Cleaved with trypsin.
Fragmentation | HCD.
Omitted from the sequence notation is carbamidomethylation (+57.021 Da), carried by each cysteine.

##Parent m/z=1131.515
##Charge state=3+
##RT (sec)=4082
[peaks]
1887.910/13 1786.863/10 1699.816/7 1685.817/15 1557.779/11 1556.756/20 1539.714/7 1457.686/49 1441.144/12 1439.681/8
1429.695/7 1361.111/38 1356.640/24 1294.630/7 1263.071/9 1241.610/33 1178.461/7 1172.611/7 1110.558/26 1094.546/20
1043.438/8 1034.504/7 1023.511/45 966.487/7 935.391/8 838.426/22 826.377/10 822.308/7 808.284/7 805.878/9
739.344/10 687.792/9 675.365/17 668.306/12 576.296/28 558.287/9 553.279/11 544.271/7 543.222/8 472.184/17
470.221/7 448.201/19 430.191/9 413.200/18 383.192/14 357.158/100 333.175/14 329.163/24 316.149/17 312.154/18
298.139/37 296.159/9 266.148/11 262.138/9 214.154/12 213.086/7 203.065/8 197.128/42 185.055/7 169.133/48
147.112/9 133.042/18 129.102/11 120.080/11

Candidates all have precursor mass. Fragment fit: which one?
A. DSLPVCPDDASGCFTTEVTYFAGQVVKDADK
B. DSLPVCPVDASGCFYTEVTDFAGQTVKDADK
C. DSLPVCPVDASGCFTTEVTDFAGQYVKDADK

C, i.e. DSLPVCPVDASGCFTTEVTDFAGQYVKDADK. Counting the matched b and y ions gives 11 for A, 14 for B and 23 for C.

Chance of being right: 99%
Annotation: 147.112: y1, 262.138: y2, 333.175: y3, 448.201: y4, 576.296: y5, 675.365: y6, 838.426: y7, 966.487: y8, 1023.511: y9, 1094.546: y10, 1241.610: y11, 1356.640: y12, 1457.686: y13, 1556.756: y14, 1685.817: y15, 1786.863: y16, 1887.910: y17, 1263.071: y23++, 1361.111: y25++, 1441.144: y26++, 203.065: b2, 316.149: b3, 413.200: b4, 129.102: y1-H2O, 430.191: y4-H2O, 558.287: y5-H2O, 1439.681: y13-H2O, 1539.714: y14-NH3, 185.055: b2-H2O, 298.139: b3-H2O, 169.133: PV-CO internal, 197.128: PV internal, 312.154: PVD internal, 357.158: PVC internal, 383.192: PVDA internal, 470.221: PVDAS internal, 472.184: CPVD internal, 553.279: PVCPV internal, 668.306: PVCPVD internal, 120.080: imm. F, 133.042: imm. C(cam)